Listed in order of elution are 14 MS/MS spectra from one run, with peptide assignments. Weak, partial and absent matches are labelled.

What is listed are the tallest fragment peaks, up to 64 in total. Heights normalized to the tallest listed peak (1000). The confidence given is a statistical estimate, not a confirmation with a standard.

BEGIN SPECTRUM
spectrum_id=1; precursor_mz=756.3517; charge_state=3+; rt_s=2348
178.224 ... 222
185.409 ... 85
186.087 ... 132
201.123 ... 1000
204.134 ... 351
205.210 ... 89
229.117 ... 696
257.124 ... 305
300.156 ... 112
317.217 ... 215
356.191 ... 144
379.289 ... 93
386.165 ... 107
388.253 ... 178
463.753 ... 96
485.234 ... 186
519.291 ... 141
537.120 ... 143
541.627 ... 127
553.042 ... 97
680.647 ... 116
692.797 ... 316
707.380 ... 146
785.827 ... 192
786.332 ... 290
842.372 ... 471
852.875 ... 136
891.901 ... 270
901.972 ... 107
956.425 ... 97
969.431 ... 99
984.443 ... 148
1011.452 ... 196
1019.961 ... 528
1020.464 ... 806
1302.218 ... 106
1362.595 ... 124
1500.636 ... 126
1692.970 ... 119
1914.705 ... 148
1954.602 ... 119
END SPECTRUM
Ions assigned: 204.134: y2 +GK, 317.217: y3 +L, 388.253: y4 +A, 519.291: y5 +M, 969.431: y9, 692.797: y13++, 785.827: y15++ +AD, 842.372: y16++ +I, 891.901: y17++ +V, 984.443: y19++ +GQ, 1019.961: y20++ +A, 229.117: b2 +VE, 300.156: b3 +A, 485.234: b5 +GQ, 1011.452: y20-NH3++, 201.123: a2, 186.087: internal GQ, 257.124: internal AGQ, 356.191: internal AGQV, 386.165: internal EAGQ, 786.332: y15++ M+1, 1020.464: y20++ M+1
Rank 1: VEAGQVIADGPC(cam)TQNGEMALGK, carrying a sodium ion in place of a proton (+21.982 Da) at an undetermined site
Confidence: probable
Also possible: nothing close

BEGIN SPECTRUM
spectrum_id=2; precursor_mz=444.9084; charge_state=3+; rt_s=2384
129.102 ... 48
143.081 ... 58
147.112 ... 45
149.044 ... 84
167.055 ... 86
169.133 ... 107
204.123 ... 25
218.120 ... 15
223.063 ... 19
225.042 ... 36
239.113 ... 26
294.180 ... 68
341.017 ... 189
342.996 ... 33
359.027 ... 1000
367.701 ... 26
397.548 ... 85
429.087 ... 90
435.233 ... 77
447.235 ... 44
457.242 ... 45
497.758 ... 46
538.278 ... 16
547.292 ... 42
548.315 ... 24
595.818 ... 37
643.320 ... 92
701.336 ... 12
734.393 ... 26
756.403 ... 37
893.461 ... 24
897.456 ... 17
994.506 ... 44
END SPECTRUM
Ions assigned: 147.112: y1 +K, 294.180: y2 +F, 457.242: y3 +Y, 643.320: y4 +W, 756.403: y5 +I, 893.461: y6 +H, 447.235: y6++, 994.506: y7 +T, 497.758: y7++, 547.292: y8++ +V, 595.818: y9++ +P, 397.548: y9+++, 143.081: b2 +AA, 129.102: y1-H2O, 435.233: internal PVTH, 538.278: internal THIW, 548.315: internal PVTHI, 734.393: internal PVTHIW
Rank 1: AAPVTHIWYFK
Confidence: confident
Also possible: nothing close
Modifications: none
Chemical formula: C67H93N15O14
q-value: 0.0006
Termini: one end was not made by the enzyme

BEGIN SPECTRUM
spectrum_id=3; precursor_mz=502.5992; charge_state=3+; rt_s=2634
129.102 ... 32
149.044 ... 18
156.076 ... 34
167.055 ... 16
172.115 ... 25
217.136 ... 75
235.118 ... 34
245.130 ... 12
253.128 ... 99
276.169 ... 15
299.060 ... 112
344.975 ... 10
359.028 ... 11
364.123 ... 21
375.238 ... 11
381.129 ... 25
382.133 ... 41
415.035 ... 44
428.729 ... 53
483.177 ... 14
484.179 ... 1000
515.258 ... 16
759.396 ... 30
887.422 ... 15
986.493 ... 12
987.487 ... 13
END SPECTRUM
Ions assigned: 156.076: y1 +H, 253.128: y2 +P, 515.258: y4 +VY, 887.422: y8, 986.493: y9 +V, 245.130: b2 +MI, 235.118: y2-H2O, 217.136: a2
Rank 1: MIFKVGDTVVYPH
Confidence: probable
Also possible: nothing close
Modifications: none
Chemical formula: C71H108N16O18S
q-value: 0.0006
Termini: one end was not made by the enzyme

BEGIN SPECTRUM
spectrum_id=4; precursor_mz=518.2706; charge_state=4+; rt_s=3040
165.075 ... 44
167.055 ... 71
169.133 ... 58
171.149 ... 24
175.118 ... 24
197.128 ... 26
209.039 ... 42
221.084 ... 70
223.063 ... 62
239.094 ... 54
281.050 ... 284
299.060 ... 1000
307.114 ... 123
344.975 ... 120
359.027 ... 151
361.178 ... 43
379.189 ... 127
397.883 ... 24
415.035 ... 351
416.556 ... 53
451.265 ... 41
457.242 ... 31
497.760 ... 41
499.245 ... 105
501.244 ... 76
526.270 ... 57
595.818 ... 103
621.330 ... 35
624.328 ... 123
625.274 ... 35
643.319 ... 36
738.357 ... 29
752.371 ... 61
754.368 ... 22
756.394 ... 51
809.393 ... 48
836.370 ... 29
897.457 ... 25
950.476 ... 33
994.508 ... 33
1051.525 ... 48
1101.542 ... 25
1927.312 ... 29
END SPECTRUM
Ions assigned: 457.242: y3 +YFK, 643.319: y4 +W, 994.508: y7 +THI, 497.760: y7++, 595.818: y9++ +PV, 625.274: b5, 738.357: b6 +L, 809.393: b7 +A
Rank 1: (cam)-MGHIELAAPVTHIWYFK
Confidence: unlikely
Also possible: MGH(cam)IELAAPVTHIWYFK, unlikely
Positional isomers that this scan does not fully resolve.

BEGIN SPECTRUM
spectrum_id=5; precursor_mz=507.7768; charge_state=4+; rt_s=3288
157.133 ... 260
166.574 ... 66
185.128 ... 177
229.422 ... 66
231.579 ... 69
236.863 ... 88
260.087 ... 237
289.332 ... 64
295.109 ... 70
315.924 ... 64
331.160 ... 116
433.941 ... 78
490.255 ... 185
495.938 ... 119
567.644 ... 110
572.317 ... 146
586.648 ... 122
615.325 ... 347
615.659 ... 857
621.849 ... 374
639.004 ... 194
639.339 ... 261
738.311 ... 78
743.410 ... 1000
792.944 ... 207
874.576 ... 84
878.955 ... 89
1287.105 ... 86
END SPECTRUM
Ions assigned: 572.317: y9++, 621.849: y10++ +V, 743.410: y12++ +N(deam)K, 495.938: y12+++, 792.944: y13++ +V, 615.325: y16+++ +SGD, 639.004: y17+++ +A, 185.128: b2 +LA, 157.133: a2, 260.087: internal SGD, 639.339: y17+++ M+1
Rank 1: LASGDVN(deam)KVAEVVRDLWR
Confidence: probable
Also possible: nothing close
Modifications: deamidation on N7
Chemical formula: C89H146N26O28
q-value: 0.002

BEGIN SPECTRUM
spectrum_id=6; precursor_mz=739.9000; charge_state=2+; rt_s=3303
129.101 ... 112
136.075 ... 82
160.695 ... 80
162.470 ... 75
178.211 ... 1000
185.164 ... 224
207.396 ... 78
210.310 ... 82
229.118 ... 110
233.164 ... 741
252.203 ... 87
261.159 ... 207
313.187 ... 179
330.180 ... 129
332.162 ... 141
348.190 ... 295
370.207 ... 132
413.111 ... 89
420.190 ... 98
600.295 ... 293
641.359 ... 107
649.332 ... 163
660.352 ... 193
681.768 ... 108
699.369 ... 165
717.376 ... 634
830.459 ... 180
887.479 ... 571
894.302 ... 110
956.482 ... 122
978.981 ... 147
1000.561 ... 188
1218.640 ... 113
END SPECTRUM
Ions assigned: 660.352: y6, 717.376: y7 +G, 830.459: y8 +I, 887.479: y9 +G, 1000.561: y10 +L, 1218.640: y12 +SM, 261.159: b2 +FL, 348.190: b3 +S, 649.332: b6 +MLG, 229.118: y2-H2O, 699.369: y7-H2O, 330.180: b3-H2O, 233.164: a2, 313.187: internal PSK, 332.162: internal LSM, 370.207: internal GPSK
Rank 1: FLSMLGIGPSKTEV
Confidence: confident
Also possible: nothing close
Modifications: none
Chemical formula: C67H111N15O20S
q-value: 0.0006
Termini: one end was not made by the enzyme

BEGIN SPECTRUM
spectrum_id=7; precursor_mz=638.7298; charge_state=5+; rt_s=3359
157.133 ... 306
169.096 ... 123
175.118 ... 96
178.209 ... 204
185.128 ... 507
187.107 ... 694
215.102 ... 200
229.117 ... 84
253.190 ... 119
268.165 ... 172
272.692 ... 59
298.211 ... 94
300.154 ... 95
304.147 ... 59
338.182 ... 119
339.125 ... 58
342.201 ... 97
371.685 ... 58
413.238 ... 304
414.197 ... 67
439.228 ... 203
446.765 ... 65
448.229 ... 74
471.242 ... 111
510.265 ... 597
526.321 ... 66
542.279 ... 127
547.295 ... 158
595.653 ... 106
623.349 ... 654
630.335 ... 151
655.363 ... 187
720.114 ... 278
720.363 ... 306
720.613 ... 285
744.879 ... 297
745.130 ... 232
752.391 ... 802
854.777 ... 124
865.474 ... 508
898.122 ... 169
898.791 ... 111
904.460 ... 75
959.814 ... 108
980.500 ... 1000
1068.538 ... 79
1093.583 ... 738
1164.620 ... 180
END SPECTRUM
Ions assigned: 175.118: y1 +R, 448.229: y3 +C(cam)L, 547.295: y4 +V, 338.182: y5++ +Q, 1093.583: y9, 185.128: b2 +AI, 157.133: a2
Rank 1: AIEQIWDSVRYWYQSGLHPAIQVC(cam)LR picked at isotope +1
Confidence: possible
Also possible: nothing close

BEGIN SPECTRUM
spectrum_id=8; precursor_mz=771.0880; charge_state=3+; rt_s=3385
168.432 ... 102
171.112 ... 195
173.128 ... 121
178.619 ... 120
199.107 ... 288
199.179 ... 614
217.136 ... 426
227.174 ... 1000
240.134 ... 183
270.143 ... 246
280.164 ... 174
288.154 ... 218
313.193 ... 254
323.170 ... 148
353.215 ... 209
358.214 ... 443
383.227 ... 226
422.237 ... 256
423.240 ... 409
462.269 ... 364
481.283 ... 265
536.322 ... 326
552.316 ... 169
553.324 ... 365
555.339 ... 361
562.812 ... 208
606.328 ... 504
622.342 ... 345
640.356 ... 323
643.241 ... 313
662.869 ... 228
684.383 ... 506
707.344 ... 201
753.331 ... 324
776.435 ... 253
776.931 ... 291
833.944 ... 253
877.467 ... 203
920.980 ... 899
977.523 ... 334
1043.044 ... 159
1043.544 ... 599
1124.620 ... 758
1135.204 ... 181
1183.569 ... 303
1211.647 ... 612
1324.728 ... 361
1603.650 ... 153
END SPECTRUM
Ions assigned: 684.383: y6, 1124.620: y11, 562.812: y11++, 1211.647: y12 +S, 606.328: y12++, 1324.728: y13 +L, 662.869: y13++, 776.435: y15++ +NI, 833.944: y16++ +N(deam), 877.467: y17++ +S, 920.980: y18++ +S, 977.523: y19++ +L, 1043.044: y20++ +M, 227.174: b2 +IL, 358.214: b3 +M, 199.179: a2, 270.143: internal LSS-H2O, 288.154: internal LSS, 776.931: y15++ M+1
Rank 1: ILMLSSN(deam)NILSPASGKPLAMPR
Confidence: likely
Also possible: ILMLSSNN(deam)ILSPASGKPLAMPR, unlikely
Positional isomers that this scan does not fully resolve.

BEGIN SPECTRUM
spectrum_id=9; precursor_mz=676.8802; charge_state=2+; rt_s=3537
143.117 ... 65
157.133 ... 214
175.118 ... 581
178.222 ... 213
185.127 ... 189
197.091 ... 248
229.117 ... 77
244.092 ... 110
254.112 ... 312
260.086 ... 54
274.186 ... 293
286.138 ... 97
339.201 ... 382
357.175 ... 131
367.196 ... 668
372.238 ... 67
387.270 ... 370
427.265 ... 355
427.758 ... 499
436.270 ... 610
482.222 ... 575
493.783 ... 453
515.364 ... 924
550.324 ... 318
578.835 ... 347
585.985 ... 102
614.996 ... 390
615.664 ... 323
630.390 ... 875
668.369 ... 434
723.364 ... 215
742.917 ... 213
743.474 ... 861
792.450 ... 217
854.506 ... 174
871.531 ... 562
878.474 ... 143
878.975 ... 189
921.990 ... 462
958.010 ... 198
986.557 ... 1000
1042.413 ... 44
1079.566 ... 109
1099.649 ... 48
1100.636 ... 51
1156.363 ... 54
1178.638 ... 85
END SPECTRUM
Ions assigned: 175.118: y1 +R, 274.186: y2 +V, 387.270: y3 +L, 515.364: y4 +K, 630.390: y5 +D, 743.474: y6 +L, 372.238: y6++, 871.531: y7 +Q, 436.270: y7++, 986.557: y8 +D, 493.783: y8++, 1099.649: y9 +L, 550.324: y9++, 578.835: y10++ +G, 197.091: b2 +VN(-nh3), 254.112: b3 +G, 367.196: b4 +L, 482.222: b5 +D, 723.364: b7 +QL, 1079.566: b10 +DKL, 1178.638: b11 +V, 854.506: y7-NH3, 427.265: y7-H2O++, 427.758: y7-NH3++, 339.201: a4, 668.369: p-NH3++, 229.117: internal LD, 244.092: internal DQ, 286.138: internal GLD, 357.175: internal LDQ
Rank 1: VN(-nh3)GLDQLDKLVR
Confidence: likely
Also possible: nothing close

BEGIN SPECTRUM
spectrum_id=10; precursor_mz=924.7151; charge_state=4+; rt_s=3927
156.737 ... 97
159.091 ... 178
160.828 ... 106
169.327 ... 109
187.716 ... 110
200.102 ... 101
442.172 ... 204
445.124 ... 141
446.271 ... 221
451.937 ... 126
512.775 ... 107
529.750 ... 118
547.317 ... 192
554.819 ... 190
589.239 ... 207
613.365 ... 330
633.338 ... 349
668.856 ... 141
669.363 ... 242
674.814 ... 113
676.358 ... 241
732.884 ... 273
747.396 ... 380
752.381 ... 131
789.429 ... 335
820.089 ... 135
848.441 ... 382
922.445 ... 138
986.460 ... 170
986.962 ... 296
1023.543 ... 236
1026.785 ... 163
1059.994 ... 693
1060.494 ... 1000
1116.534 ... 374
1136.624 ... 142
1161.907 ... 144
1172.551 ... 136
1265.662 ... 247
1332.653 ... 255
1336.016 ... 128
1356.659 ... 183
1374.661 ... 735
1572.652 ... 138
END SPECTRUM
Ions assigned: 446.271: y4, 547.317: y5 +T, 676.358: y6 +E, 747.396: y7 +A, 848.441: y8 +T, 1374.661: y13, 986.460: y18++, 1059.994: y19++ +F, 1116.534: y20++ +L, 613.365: b5, 1023.543: b9, 1136.624: b10 +L, 1265.662: b11 +E, 633.338: b11++, 668.856: b12++ +A, 732.884: b13++ +Q, 789.429: b14++ +L, 1356.659: y13-H2O, 200.102: internal AQ, 159.091: imm W, 986.962: y18++ M+1, 1060.494: y19++ M+1
Rank 1: LTELRPPTDLEAQLFEN(-nh3)GWKPGDAWTAETTLGR
Confidence: unlikely
Also possible: nothing close

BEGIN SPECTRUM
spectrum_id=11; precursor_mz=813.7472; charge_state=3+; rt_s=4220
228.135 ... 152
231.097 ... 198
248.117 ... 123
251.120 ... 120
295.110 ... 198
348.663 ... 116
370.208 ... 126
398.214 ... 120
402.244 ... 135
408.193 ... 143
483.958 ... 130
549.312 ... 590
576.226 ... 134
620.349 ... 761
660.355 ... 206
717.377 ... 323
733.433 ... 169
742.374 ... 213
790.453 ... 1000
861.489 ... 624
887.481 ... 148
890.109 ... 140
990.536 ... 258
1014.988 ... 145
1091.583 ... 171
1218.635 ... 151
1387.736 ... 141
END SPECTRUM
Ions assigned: 402.244: y3 +QVR, 549.312: y4 +F, 620.349: y5 +A, 733.433: y6 +I, 790.453: y7 +G, 861.489: y8 +A, 990.536: y9 +E, 1091.583: y10 +T, 228.135: b2 +IN, 742.374: b7, 231.097: internal TE
Rank 1: INAQSEVYEEALTEAGIAFQVR picked at isotope +1
Confidence: probable
Also possible: nothing close
Modifications: none
Chemical formula: C107H168N28O37
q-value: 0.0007

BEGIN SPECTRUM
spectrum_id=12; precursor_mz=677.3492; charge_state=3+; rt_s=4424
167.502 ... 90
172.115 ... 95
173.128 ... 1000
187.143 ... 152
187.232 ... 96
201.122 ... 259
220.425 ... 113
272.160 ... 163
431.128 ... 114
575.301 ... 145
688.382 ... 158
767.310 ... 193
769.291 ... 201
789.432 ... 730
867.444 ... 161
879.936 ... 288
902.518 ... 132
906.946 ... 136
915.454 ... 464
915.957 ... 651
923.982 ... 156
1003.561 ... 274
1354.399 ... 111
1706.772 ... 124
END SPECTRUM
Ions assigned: 575.301: y5, 688.382: y6 +L, 789.432: y7 +T, 902.518: y8 +I, 1003.561: y9 +T, 879.936: y15++, 915.454: y16++ +A, 201.122: b2 +SL, 272.160: b3 +A, 767.310: b7, 906.946: y16-NH3++, 173.128: a2, 915.957: y16++ M+1
Rank 1: SLATEDQIFTITLDEALK with a sodium ion in place of a proton (+21.982 Da); the site is not settled
Confidence: possible
Also possible: nothing close

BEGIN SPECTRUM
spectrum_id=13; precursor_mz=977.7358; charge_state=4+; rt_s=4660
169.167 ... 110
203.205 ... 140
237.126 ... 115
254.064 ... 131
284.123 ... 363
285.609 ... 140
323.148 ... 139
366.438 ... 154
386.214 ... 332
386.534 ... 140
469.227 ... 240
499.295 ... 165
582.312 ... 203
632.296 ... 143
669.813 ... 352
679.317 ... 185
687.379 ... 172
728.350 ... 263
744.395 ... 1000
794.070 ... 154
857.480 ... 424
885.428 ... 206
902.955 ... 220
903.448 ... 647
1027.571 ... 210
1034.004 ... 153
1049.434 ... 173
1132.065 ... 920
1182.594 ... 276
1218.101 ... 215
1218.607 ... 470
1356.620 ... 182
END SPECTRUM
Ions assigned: 386.214: y3 +PNR, 499.295: y4 +L, 687.379: y6 +ST, 744.395: y7 +G, 857.480: y8 +L, 1027.571: y10 +GL, 902.955: y18++, 1034.004: y20++ +FD, 1132.065: y22++ +PV, 1182.594: y23++ +T, 1218.101: y24++ +A, 469.227: b4, 582.312: b5 +L, 903.448: b8 +YSA, 885.428: b8-H2O, 1356.620: b13-H2O, 284.123: internal PAD, 1218.607: y24++ M+1
Rank 1: LPEELYSAPADSTVATPVFDGAQEGELAGLLGSTLPNR plus a sodium ion in place of a proton (+21.982 Da), site not determined
Confidence: possible
Also possible: nothing close

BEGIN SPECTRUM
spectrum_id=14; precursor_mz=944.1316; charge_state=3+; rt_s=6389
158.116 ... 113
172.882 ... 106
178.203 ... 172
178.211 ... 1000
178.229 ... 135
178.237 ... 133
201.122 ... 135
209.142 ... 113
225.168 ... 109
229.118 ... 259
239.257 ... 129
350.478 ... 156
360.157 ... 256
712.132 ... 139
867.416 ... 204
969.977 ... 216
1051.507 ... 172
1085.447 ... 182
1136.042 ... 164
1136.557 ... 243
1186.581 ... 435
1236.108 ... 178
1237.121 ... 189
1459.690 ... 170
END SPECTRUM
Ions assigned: 867.416: y8, 1459.690: y14, 1136.042: y21++, 1186.581: y22++ +T, 1236.108: y23++ +V, 229.118: b2 +LD, 360.157: b3 +M, 201.122: a2
Rank 1: LDMVTGLYYLTTLVEGATGEYQAATK with a sodium ion in place of a proton (+21.982 Da) (unlocalised)
Confidence: possible
Also possible: nothing close

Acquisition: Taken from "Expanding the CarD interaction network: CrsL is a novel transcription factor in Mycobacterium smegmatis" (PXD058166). The sample under study is from Mycolicibacterium smegmatis. The sample: material: cells; genotype: CarD-FLAG; treatment: anhydrotetracycline induction; dose: 1 ng/mL anhydrotetracycline; time: exponential phase (6 h); medium: Middlebrook 7H9 with 0.2% glycerol and 0.05% Tween 80; extract: anti-FLAG immunoprecipitation eluate. Protease: trypsin. Acquired on Orbitrap Fusion Lumos with HCD.